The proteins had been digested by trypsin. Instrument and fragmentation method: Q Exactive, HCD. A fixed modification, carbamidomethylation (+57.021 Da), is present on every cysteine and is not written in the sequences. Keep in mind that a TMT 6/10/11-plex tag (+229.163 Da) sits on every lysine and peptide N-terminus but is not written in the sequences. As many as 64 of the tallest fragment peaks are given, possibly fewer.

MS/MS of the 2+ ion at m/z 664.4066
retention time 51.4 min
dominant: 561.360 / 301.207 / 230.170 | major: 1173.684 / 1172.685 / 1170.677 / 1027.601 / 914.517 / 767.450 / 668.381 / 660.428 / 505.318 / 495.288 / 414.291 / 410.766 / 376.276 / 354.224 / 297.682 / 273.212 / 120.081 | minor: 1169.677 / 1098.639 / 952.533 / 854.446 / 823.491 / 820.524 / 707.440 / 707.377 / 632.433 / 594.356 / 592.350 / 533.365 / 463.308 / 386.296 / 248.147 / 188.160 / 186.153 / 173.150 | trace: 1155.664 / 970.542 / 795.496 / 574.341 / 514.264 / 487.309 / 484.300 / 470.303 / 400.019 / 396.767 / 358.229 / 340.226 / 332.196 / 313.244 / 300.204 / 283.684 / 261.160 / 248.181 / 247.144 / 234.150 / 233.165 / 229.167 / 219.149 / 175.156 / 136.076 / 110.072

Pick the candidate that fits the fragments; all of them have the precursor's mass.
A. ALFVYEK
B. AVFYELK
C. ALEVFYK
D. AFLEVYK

Candidate A. The b and y ions that match come to 12 for A, 4 for B, 6 for C and 6 for D.

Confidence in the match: confident
Annotation: 376.276: y1, 505.318: y2, 668.381: y3, 767.450: y4, 914.517: y5, 1027.601: y6, 301.207: b1, 414.291: b2, 561.360: b3, 660.428: b4, 823.491: b5, 952.533: b6, 487.309: y2-18, 273.212: a1, 386.296: a2, 533.365: a3, 632.433: a4, 795.496: a5, 219.149: int FV-28, 233.165: int LF-28, 247.144: int FV, 261.160: int LF, 120.081: Imm-F, 136.076: Imm-Y, 230.170: whole tag